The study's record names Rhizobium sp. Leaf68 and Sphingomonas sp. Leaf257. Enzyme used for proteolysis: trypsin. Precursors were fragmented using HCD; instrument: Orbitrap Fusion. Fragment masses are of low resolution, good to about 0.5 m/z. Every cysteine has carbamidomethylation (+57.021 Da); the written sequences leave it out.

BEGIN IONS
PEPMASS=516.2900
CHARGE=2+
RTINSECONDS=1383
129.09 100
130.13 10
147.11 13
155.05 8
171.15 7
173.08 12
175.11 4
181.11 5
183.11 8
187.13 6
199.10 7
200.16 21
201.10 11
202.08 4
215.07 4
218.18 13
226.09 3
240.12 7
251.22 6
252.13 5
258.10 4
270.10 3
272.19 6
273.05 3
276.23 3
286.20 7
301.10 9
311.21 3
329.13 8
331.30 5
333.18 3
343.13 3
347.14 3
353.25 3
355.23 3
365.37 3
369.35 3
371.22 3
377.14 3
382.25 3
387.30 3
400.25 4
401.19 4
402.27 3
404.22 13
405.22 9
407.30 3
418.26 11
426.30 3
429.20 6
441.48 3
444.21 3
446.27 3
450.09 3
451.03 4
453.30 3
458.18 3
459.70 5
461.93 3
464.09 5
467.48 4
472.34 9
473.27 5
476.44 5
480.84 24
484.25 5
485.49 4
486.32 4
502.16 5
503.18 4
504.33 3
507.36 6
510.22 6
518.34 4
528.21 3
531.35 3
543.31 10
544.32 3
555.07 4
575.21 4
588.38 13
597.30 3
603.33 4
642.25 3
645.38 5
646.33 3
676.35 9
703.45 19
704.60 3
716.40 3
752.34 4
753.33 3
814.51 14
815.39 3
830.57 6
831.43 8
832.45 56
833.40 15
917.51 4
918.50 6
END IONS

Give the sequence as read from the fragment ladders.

Precursor (2+) at m/z 516.2900: neutral mass 1030.565 Da.

Reading the y ions from the C-terminus, with water plus a proton (19.018) as the start:
y1 147.11: +128.09 = K/Q
y2 218.18: +71.07 = A
y3 331.30: +113.12 = L/I
y4 418.26: +86.96 = S
y5 531.35: +113.09 = L/I
y6 588.38: +57.03 = G
y7 703.45: +115.07 = D
y8 832.45: +129.00 = E
The gap from the last y ion to the whole peptide (MH+) is 199.12, which corresponds to maybe A + K/Q; order not shown

The b series goes from the N-terminus, and its starting value is a proton (1.007):
b2 200.16: +199.15 = maybe A + K/Q; order not shown
b3 329.13: +128.97 = E
b4 444.21: +115.08 = D
b(n) 814.51: +370.30 = a gap, left open
What remains between the final b ion and the whole peptide (MH+, less water)? 199.05 = maybe A + K/Q; order not shown

Reading, N- to C-terminus: <199.15>EDGLSLA(K/Q) (unresolved stretches are given as masses). Mass does not tell L from I, so L stands for either.

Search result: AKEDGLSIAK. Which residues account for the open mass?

Gap 199.15 -> AK (199.132)
The peptide's calculated mass is 1030.566 Da.

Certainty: secure
What each peak is:
129.09,y1-H2O
147.11,y1
183.11,b2-NH3
200.16,b2
218.18,y2
301.10,a3
311.21,b3-H2O
329.13,b3
331.30,y3
400.25,y4-H2O
418.26,y4
426.30,b4-H2O
444.21,b4
480.84,y9++
484.25,b5-NH3
531.35,y5
588.38,y6
597.30,b6-NH3
703.45,y7
704.60,y7 M+1
814.51,b8
832.45,y8
833.40,y8 M+1